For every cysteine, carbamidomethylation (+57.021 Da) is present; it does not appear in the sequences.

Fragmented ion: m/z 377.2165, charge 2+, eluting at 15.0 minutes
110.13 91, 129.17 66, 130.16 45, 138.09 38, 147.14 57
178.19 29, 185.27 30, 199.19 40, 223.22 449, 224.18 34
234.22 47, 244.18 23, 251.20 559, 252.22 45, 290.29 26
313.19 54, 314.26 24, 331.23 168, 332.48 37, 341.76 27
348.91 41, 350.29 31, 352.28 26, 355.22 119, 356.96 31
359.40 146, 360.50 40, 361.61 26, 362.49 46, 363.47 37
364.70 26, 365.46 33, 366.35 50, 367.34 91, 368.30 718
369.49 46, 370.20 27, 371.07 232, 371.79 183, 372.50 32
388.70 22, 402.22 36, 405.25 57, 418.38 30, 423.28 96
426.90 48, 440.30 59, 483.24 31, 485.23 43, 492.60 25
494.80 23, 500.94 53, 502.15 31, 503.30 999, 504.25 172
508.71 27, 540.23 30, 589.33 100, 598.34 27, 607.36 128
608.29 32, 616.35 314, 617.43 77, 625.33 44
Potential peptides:
- HITAPSK (confidence 99%)
Mods: none
Calculated mass: 752.4181 Da
Intensity explained: 66%
Cleavages seen: 6 of 6
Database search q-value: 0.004
Precursor neutral mass: 752.418 Da
Peptide ends: one end was not made by the enzyme
Residues the ladder does not order: none
Peak labels:
y1	147.14
y2	234.22
y3	331.23
y4	402.22
y5	503.30
y6	616.35
b2	251.20
b3	352.28
b4	423.28
b6	607.36
y1-H2O	129.17
y3-H2O	313.19
y6-H2O	598.34
b4-H2O	405.25
b6-H2O	589.33
a2	223.22
precursor-H2O++	368.30
y5 isotope	504.25
b6 isotope	608.29
y6 isotope	617.43

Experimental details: The sample was prepared from Mus musculus. Conditions of this sample: strain: C57BL/6; material: brain cortex. The digestion used trypsin. MS2 spectra: CID, acquired on Orbitrap Fusion Lumos. Low-resolution MS/MS; allow 0.5 m/z on fragment masses.